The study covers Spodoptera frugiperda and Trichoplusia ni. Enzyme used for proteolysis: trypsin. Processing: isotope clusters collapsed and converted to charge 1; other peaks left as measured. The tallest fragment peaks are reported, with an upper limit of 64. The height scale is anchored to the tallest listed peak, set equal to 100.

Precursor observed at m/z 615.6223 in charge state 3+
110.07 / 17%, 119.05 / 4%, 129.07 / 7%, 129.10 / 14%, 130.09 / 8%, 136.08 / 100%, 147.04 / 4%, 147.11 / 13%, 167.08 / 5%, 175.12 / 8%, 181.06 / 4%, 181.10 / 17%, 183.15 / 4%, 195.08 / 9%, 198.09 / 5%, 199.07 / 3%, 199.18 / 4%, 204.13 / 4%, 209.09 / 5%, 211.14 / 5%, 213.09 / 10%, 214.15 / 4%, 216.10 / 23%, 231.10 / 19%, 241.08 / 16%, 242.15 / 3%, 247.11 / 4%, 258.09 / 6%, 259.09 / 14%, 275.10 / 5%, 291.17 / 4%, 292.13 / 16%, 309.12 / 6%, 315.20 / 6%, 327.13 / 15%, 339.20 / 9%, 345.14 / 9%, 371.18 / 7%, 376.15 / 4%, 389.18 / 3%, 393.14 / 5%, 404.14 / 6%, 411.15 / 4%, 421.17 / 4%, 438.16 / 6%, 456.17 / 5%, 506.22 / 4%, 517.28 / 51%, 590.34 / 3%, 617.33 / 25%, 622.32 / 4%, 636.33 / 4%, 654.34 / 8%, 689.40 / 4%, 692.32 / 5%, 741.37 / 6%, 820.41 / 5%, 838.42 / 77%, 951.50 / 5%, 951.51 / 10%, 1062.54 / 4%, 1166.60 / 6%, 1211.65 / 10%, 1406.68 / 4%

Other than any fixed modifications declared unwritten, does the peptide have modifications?
Yes. Reportable: carbamidomethylation on C13.

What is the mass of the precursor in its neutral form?
It is 1843.845 Da, since (m/z − 1.00728) × 3 gives that value.

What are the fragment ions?
y1 +K (147.11), y4 +PC[+57.0215]L (517.28), y5 +H (654.34), y6 +S (741.37), y7 +P (838.42), y8 +L (951.51), y10 +SQ (1166.60), b2 +EE (259.09), y1-H2O (129.10), y1-NH3 (130.09), y7-H2O (820.41), y9-NH3 (1062.54), y12-NH3 (1406.68), b2-H2O (241.08), b3-H2O (404.14), a2 (231.10), internal-LP-CO (183.15), internal-SQ-H2O (198.09), internal-LP (211.14), internal-QL-CO (214.15), internal-SQ (216.10), internal-QL (242.15), internal-PC[+57.0215] (258.09), internal-YQ (292.13), internal-QES-H2O (327.13), internal-QLP (339.20), internal-QES (345.14), internal-PC[+57.0215]L (371.18), internal-EYQ (421.17), internal-PSHPC[+57.0215]L (692.32), imm. H (110.07), imm. Y (136.08)

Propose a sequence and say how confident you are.
EEYQESQLPSHPC[+57.0215]LK, probability 99%

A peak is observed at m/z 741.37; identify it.
Identity of m/z 741.37: y6 - the last 6 residues (SHPCLK), charge 1+.